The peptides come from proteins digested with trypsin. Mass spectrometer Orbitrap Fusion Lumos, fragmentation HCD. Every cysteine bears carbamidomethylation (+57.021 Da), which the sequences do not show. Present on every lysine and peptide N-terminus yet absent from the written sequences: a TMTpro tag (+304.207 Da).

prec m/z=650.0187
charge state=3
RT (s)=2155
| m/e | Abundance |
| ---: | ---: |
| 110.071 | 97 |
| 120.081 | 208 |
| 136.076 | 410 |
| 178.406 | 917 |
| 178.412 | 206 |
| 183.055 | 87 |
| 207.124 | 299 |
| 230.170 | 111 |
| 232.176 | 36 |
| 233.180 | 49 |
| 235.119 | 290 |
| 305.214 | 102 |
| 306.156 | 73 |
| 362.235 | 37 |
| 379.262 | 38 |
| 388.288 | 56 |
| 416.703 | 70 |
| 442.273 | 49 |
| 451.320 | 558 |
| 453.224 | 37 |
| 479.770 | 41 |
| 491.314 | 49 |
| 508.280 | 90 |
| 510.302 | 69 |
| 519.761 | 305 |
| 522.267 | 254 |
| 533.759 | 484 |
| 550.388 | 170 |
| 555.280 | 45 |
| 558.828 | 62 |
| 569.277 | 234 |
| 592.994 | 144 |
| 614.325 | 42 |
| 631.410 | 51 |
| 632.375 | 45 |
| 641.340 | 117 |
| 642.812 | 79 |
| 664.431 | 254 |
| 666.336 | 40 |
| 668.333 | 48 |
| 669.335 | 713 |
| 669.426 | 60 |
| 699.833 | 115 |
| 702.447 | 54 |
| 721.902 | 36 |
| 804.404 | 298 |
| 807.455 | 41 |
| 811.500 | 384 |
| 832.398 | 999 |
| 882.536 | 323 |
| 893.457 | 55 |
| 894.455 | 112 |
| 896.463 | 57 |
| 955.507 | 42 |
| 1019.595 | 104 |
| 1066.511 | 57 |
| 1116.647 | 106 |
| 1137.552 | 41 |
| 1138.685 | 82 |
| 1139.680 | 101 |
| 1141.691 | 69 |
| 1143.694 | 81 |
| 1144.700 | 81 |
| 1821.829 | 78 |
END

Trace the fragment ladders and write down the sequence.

The neutral mass of the precursor (m/z 650.0187, 3+) is 1947.034 Da.

Here is the y series, read from the C-terminus and starting from water plus a proton (19.018):
y1 451.320: +432.302 = K(+304.21)
y2 550.388: +99.068 = V
y3 664.431: +114.043 = N
y4 811.500: +147.069 = F
y5 882.536: +71.036 = A
y6 1019.595: +137.059 = H
y7 1116.647: +97.052 = P
Mass difference, last y ion to MH+: 831.39 = an open gap

b series, reading in from the N-terminus, initial value a proton (1.007):
b1 362.235: +361.228 = G with the terminal +304.21
b2 522.267: +160.032 = C(+57.02)
b3 669.335: +147.068 = F
b4 832.398: +163.063 = Y
b6 1066.511: +234.113 = perhaps A + Y, or F + S, or H + P (order unknown)
b7 1137.552: +71.041 = A

Matched to GCFYPHAFNVK, 1947.032 Da calc.

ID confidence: 99%
Fragment matches:
451.320 → y1
550.388 → y2
664.431 → y3
811.500 → y4
882.536 → y5
1019.595 → y6
510.302 → y6^2
1116.647 → y7
558.828 → y7^2
362.235 → b1
522.267 → b2
669.335 → b3
832.398 → b4
1066.511 → b6
533.759 → b6^2
1137.552 → b7
569.277 → b7^2
642.812 → b8^2
699.833 → b9^2
641.340 → a3
804.404 → a4
207.124 → internal PH-CO
235.119 → internal PH
306.156 → internal PHA
453.224 → internal PHAF
666.336 → internal PHAFNV
110.071 → immonium H
120.081 → immonium F
136.076 → immonium Y
305.214 → intact tag